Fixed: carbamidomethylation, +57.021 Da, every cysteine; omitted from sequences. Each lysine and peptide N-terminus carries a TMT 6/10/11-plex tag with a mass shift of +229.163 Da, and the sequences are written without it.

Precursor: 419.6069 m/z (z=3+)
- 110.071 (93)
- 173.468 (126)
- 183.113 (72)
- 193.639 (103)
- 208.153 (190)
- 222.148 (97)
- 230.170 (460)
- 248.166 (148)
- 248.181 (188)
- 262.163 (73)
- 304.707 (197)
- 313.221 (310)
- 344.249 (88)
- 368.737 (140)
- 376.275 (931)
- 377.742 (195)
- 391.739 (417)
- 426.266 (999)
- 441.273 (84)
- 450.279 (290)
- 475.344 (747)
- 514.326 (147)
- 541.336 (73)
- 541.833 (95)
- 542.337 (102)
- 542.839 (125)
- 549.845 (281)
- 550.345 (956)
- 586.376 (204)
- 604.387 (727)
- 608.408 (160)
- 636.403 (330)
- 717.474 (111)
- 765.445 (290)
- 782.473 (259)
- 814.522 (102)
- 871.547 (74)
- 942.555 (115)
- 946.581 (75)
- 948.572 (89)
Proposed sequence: RGPIEVK
Confidence: confident
Other candidates: none
Mods: only the fixed ones; Molecular formula: C51[13C]8H103N13[15N]2O14; Theoretical neutral mass: 1255.8018 Da; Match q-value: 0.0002; Protein match: NmrA-like domain-containing protein (CTHT_0062230, G0SE31); Organism: Chaetomium thermophilum; Precursor neutral mass: 1255.799 Da
Interpreted peaks:
ion	m/z
y1	376.275
y2	475.344
y3	604.387
y4	717.474
y5	814.522
y6	871.547
b1 2+	193.639
b2 2+	222.148
b5	782.473
b5 2+	391.739
b6 2+	441.273
y3-H2O	586.376
b2-NH3	426.266
b3-NH3 2+	262.163
b4-NH3	636.403
b5-NH3	765.445
whole tag	230.170

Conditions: Biological source: Thermochaetoides thermophila. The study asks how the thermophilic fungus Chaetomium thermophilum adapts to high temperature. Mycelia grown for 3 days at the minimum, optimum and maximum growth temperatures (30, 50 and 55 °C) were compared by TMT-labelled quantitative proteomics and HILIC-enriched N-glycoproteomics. Sample conditions: strain: CGMCC 3.17990; material: mycelium; medium: CCM medium; time: 3 days growth; temperature: 30, 50 and 55 °C mixed in one TMT set; fraction: 15. The peptides come from proteins digested with trypsin. Fragmentation by HCD; spectra measured on Q Exactive Plus.